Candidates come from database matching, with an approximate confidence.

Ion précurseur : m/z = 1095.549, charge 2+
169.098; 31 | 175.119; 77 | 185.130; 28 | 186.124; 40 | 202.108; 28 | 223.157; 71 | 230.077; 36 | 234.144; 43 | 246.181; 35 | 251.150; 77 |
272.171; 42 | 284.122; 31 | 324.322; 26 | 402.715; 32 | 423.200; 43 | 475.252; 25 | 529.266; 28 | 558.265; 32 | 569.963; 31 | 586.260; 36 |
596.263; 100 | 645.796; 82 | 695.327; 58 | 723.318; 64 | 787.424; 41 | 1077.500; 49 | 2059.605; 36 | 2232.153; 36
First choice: HLGDYHPDAANVLAGLADNVK - 90%
PTMs: none | Molecular formula: C96H148N28O31 | Theoretical neutral mass: 2189.0865 Da | Explained intensity: 63% | Bond coverage: 9 of 20 | Protein match: SAM domain-containing protein (CHLRE_16g687966v5, A0A2K3CW66) | Location: 1141-1161 | Neutral mass: 2189.083 Da
Annotated peaks:
169.098; 31 [unassigned] | 175.119; 77 [unassigned] | 185.130; 28 [int. LA] | 186.124; 40 [unassigned] | 202.108; 28 [unassigned] | 223.157; 71 [a2] | 230.077; 36 [int. DN] | 234.144; 43 [unassigned] | 246.181; 35 [y2] | 251.150; 77 [b2] |
272.171; 42 [unassigned] | 284.122; 31 [int. PDA] | 324.322; 26 [unassigned] | 402.715; 32 [unassigned] | 423.200; 43 [b4] | 475.252; 25 [y4] | 529.266; 28 [y5-NH3] | 558.265; 32 [a5] | 569.963; 31 [unassigned] | 586.260; 36 [b5] |
596.263; 100 [b11++] | 645.796; 82 [b12++] | 695.327; 58 [a6] | 723.318; 64 [b6] | 787.424; 41 [y8] | 1077.500; 49 [unassigned] | 2059.605; 36 [unassigned] | 2232.153; 36 [unassigned]

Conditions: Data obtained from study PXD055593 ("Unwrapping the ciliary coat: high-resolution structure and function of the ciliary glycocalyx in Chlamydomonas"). Biological source: Chlamydomonas reinhardtii. Recorded for this sample: strain: M32; genotype: wild type; material: isolated cilia. Proteolysis: trypsin. The mass spectrometer used was Q Exactive HF, with HCD as the fragmentation method.